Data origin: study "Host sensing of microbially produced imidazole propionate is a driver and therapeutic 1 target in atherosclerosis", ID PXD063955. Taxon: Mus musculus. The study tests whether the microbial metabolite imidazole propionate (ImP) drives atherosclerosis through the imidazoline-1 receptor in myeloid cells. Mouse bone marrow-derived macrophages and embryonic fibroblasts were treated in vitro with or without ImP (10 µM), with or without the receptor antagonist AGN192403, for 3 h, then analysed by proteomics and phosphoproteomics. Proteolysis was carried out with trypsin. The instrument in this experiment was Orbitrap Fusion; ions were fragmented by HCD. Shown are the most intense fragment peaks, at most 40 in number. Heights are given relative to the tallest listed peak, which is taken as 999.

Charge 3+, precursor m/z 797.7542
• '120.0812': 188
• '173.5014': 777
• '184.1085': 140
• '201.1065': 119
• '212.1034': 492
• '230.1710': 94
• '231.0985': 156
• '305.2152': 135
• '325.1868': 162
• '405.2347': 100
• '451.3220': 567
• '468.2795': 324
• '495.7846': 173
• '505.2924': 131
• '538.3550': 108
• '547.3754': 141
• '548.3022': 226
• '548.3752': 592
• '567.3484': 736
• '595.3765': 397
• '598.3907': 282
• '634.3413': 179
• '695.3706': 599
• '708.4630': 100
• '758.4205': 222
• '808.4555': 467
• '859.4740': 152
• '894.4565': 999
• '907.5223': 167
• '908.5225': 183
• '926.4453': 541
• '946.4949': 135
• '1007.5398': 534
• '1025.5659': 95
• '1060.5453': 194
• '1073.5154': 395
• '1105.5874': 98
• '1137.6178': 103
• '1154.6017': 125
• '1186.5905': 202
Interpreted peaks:
451.3220  y1
598.3907  y2
758.4205  y3
859.4740  y4
946.4949  y5
1060.5453  y6
468.2795  b1
567.3484  b2
894.4565  b5
1007.5398  b6
325.1868  IPN internal
120.0812  F immonium
305.2152  intact tag
Best hit: [TMTpro]-YVPDDIPNINSTC[Carbamidomethyl]FK[TMTpro] [99%]
Modified residues: a TMTpro tag on the N-terminus, carbamidomethylation on C13 and a TMTpro tag on K15
Chemical formula: C95[13C]14H169N21[15N]4O32S
Intensity explained: 40%
Bond coverage: 10 of 14
Organism: Mus musculus